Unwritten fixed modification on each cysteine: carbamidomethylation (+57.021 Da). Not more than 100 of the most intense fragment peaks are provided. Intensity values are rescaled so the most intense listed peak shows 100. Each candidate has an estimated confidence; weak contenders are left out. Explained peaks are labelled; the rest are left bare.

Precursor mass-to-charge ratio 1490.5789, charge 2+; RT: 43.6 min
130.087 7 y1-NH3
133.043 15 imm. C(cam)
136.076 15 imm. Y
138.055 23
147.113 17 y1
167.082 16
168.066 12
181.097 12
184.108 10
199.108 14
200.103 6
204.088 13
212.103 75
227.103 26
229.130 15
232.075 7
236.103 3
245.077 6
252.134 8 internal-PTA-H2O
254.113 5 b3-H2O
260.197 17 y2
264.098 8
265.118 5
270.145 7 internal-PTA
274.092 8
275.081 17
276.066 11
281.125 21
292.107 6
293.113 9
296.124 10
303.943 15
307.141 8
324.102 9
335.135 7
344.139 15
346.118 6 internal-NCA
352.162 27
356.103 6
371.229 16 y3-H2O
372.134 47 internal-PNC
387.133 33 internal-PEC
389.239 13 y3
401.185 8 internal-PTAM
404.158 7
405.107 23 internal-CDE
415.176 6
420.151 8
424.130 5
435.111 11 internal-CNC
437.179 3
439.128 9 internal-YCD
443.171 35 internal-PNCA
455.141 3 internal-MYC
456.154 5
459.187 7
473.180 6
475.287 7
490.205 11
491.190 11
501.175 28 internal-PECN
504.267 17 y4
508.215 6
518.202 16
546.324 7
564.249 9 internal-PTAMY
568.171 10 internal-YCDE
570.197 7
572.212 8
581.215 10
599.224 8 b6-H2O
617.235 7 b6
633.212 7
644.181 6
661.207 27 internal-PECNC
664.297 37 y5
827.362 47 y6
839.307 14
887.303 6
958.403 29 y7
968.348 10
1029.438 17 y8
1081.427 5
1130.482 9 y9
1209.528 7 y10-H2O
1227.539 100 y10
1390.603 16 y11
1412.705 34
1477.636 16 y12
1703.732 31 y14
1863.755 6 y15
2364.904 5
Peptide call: SSPNCAPECNCPESYPTAMYCDELK
Certainty: firm
Modified residues: only the fixed ones | Elemental formula: C121H182N32O46S5 | Precursor error: -1.9 ppm | Precursor neutral mass: 2979.143 Da

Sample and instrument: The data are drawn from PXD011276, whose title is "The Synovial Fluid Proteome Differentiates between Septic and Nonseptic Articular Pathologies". Sample from Equus caballus. Sample conditions: material: synovial fluid; health: osteochondrosis; extract: ProteoMiner low-abundance protein enrichment, on-bead tryptic digest. The protease here was trypsin. Run on Q Exactive.